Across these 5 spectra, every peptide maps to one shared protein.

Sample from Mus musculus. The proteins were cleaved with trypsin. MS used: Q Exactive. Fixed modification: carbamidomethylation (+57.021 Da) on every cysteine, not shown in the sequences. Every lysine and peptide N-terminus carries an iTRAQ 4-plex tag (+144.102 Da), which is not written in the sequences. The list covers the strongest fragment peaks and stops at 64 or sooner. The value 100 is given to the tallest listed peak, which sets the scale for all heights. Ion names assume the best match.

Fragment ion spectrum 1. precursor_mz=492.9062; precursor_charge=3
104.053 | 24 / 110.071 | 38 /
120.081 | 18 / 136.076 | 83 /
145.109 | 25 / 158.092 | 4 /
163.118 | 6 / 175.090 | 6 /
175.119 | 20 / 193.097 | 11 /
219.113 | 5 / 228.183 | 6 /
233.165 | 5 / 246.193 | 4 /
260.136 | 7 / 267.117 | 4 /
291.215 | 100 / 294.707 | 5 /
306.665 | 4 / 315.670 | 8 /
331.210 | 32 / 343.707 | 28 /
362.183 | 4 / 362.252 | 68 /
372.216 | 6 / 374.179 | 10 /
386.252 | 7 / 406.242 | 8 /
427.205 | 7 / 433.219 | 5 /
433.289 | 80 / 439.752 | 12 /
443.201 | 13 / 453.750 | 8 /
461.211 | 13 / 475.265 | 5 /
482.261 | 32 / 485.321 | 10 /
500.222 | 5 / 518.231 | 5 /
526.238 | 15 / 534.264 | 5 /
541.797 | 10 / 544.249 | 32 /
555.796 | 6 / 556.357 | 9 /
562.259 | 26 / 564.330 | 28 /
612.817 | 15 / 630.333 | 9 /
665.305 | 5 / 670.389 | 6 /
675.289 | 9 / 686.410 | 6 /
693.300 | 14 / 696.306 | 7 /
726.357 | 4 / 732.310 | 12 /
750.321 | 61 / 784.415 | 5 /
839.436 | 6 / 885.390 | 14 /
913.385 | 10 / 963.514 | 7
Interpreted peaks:
| m/z | ion |
|---|---|
| 291.215 | y1 +K |
| 362.252 | y2 +A |
| 433.289 | y3 +A |
| 564.330 | y4 +M |
| 784.415 | y6 +GY |
| 260.136 | b1 +D |
| 374.179 | b2 +N |
| 461.211 | b3 +S |
| 562.259 | b4 +T |
| 693.300 | b5 +M |
| 750.321 | b6 +G |
| 913.385 | b7 +Y |
| 443.201 | b3-H2O |
| 544.249 | b4-H2O |
| 675.289 | b5-H2O |
| 732.310 | b6-H2O |
| 433.219 | a3 |
| 534.264 | a4 |
| 665.305 | a5 |
| 885.390 | a7 |
| 104.053 | Imm-M |
| 136.076 | Imm-Y |
| 145.109 | whole tag |
ID: DNSTMGYMAAK (prob. 0.99)

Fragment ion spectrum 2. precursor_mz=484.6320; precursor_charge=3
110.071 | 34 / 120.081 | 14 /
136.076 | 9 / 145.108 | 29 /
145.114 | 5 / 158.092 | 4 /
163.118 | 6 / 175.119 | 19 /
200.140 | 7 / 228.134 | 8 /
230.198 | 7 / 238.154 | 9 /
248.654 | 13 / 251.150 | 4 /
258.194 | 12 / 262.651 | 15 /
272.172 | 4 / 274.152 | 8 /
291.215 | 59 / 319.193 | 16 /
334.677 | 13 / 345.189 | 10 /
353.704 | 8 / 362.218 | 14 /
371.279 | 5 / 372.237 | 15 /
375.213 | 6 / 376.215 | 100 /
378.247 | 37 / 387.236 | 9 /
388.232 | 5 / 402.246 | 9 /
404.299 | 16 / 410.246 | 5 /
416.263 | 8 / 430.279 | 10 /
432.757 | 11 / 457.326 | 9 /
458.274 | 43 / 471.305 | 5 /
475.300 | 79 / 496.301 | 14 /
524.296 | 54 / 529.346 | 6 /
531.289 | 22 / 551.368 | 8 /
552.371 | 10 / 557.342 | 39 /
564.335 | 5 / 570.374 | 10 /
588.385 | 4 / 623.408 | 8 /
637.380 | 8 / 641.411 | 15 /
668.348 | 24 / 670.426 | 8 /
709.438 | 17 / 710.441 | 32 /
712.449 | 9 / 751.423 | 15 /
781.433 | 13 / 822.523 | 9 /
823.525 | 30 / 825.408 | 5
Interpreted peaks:
| m/z | ion |
|---|---|
| 291.215 | y1 +K |
| 378.247 | y2 +S |
| 475.300 | y3 +P |
| 238.154 | y3(2+) |
| 588.385 | y4 +I |
| 274.152 | b1 +E |
| 387.236 | b2 +L |
| 524.296 | b3 +H |
| 262.651 | b3(2+) |
| 637.380 | b4 +I |
| 319.193 | b4(2+) |
| 751.423 | b5 +N |
| 376.215 | b5(2+) |
| 432.757 | b6(2+) +L |
| 458.274 | y3-NH3 |
| 570.374 | y4-H2O |
| 496.301 | a3 |
| 200.140 | internal-IN-CO |
| 228.134 | internal-IN |
| 251.150 | internal-LH |
| 110.071 | Imm-H |
| 145.108 | whole tag |
ID: ELHINLIPSK (prob. 0.99)

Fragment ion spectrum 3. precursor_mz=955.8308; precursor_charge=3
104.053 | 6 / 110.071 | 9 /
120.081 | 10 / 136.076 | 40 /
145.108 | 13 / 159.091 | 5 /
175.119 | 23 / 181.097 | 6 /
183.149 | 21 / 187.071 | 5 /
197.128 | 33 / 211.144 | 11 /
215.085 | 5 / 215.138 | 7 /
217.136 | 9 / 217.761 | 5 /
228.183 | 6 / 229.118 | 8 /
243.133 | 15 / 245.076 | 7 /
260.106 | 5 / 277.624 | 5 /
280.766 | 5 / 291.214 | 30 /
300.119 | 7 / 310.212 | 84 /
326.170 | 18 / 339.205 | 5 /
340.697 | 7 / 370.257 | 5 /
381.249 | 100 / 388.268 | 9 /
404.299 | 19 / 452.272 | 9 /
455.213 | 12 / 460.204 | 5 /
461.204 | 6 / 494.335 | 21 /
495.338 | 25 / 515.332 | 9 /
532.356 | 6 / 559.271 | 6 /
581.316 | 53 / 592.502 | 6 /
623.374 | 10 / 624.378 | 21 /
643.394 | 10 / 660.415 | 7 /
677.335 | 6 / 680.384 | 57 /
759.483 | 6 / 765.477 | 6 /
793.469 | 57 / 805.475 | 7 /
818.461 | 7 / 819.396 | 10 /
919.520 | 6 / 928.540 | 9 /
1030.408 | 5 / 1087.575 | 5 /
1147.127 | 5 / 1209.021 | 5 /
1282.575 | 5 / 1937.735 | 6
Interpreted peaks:
| m/z | ion |
|---|---|
| 291.214 | y1 +K |
| 404.299 | y2 +L |
| 532.356 | y3 +Q |
| 660.415 | y4 +Q |
| 759.483 | y5 +V |
| 919.520 | y6 +C |
| 452.272 | b3 +HGL |
| 581.316 | b4 +E |
| 680.384 | b5 +V |
| 340.697 | b5(2+) |
| 793.469 | b6 +I |
| 1087.575 | b8 +YM |
| 515.332 | y3-NH3 |
| 643.394 | y4-NH3 |
| 765.477 | a6 |
| 326.170 | internal-PID |
| 455.213 | internal-EPID |
| 104.053 | Imm-M |
| 110.071 | Imm-H |
| 136.076 | Imm-Y |
| 145.108 | whole tag |
ID: HGLEVIYMIEPIDEYCVQQLK (prob. 0.99)

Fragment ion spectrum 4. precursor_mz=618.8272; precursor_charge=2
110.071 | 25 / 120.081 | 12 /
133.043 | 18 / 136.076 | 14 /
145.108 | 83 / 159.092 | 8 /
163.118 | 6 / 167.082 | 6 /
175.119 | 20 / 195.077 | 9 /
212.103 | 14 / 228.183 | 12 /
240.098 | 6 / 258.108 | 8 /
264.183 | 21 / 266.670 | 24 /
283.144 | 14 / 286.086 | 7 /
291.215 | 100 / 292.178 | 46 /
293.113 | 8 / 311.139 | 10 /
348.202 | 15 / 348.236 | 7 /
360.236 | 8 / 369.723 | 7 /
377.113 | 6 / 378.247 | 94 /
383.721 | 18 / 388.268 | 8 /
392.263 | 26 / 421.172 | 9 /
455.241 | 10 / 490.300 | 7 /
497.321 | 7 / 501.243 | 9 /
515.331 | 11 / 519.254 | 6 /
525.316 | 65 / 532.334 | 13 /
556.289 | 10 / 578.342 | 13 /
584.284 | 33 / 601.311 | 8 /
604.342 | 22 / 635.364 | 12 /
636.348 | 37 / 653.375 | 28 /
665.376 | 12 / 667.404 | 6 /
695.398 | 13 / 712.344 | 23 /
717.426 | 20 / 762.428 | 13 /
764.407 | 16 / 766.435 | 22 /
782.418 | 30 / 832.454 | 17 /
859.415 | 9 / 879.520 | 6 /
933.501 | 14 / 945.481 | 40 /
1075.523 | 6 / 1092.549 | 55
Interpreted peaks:
| m/z | ion |
|---|---|
| 291.215 | y1 +K |
| 378.247 | y2 +S |
| 525.316 | y3 +F |
| 653.375 | y4 +Q |
| 782.418 | y5 +E |
| 945.481 | y6 +Y |
| 292.178 | b1 +F |
| 455.241 | b2 +Y |
| 584.284 | b3 +E |
| 712.344 | b4 +Q |
| 859.415 | b5 +F |
| 360.236 | y2-H2O |
| 635.364 | y4-H2O |
| 636.348 | y4-NH3 |
| 764.407 | y5-H2O |
| 264.183 | a1 |
| 556.289 | a3 |
| 240.098 | internal-EQ-H2O |
| 258.108 | internal-EQ |
| 293.113 | internal-YE |
| 421.172 | internal-YEQ |
| 120.081 | Imm-F |
| 136.076 | Imm-Y |
| 145.108 | whole tag |
ID: FYEQFSK (prob. 0.99)

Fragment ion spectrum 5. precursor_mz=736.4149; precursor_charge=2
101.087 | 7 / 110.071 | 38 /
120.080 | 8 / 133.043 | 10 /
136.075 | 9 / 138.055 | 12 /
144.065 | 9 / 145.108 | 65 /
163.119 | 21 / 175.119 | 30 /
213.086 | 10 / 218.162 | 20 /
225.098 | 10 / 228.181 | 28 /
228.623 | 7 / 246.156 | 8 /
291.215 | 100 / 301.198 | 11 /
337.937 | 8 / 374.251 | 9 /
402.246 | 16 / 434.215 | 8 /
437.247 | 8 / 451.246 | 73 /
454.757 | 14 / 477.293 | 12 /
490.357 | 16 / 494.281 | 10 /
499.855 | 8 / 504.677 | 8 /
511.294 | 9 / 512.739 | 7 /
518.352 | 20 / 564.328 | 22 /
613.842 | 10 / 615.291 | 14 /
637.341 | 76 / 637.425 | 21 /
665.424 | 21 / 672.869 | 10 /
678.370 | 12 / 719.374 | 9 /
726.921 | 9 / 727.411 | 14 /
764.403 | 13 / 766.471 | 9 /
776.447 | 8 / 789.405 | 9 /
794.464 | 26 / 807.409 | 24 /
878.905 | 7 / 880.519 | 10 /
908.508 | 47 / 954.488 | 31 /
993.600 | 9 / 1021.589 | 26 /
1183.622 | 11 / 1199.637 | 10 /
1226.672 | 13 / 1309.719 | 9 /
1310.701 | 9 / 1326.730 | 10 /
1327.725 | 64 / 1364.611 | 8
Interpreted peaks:
| m/z | ion |
|---|---|
| 291.215 | y1 +K |
| 451.246 | y2 +C |
| 564.328 | y3 +L |
| 678.370 | y4 +N |
| 807.409 | y5 +E |
| 954.488 | y6 +F |
| 1226.672 | y7 +K |
| 613.842 | y7(2+) |
| 246.156 | b1 +T |
| 518.352 | b2 +K |
| 665.424 | b3 +F |
| 794.464 | b4 +E |
| 908.508 | b5 +N |
| 454.757 | b5(2+) |
| 1021.589 | b6 +L |
| 511.294 | b6(2+) |
| 434.215 | y2-NH3 |
| 789.405 | y5-H2O |
| 776.447 | b4-H2O |
| 218.162 | a1 |
| 490.357 | a2 |
| 637.425 | a3 |
| 766.471 | a4 |
| 993.600 | a6 |
| 727.411 | parent-H2O(2+) |
| 120.080 | Imm-F |
| 133.043 | Imm-C(cam) |
| 145.108 | whole tag |
ID: TKFENLCK (prob. 0.99)

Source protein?
Heat shock protein HSP 90-alpha (Hsp90aa1, P07901).

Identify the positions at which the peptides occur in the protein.
ELHINLIPSK (75-84), FYEQFSK (438-444), HGLEVIYMIEPIDEYCVQQLK (515-535), TKFENLCK (567-574), DNSTMGYMAAK (622-632).

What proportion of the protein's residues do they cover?
8% coverage, from 57 of 733 residues.